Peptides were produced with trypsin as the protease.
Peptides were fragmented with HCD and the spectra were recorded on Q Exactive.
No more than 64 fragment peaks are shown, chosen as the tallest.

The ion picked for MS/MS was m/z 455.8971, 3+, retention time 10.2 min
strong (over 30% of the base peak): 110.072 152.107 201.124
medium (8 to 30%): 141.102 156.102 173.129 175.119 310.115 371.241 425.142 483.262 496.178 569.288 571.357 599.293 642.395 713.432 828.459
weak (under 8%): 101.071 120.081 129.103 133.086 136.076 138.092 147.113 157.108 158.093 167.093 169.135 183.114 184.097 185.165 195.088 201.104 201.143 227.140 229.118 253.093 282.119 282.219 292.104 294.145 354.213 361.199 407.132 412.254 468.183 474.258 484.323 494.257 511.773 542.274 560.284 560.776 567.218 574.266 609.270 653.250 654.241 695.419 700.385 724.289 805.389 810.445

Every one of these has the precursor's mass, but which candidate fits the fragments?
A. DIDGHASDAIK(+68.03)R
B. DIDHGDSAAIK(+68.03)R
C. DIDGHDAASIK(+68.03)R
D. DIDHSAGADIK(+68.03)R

C

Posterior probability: 99%
Fragment assignments:
imm. H 110.07
y1-H2O 157.11
y1-NH3 158.09
internal-GH-CO 167.09
y1 175.12
internal-GH 195.09
a2 201.12
b2 229.12
internal-HD 253.09
internal-DGH 310.12
y2-NH3 354.21
y2 371.24
internal-DGHD 425.14
y8-H2O++ 474.26
y8++ 483.26
y3 484.32
y9++ 511.77
y10-H2O++ 560.28
y10-NH3++ 560.78
y10++ 569.29
y4 571.36
y5 642.40
b6 653.25
y6-H2O 695.42
y6 713.43
b7 724.29
y7-H2O 810.45
y7 828.46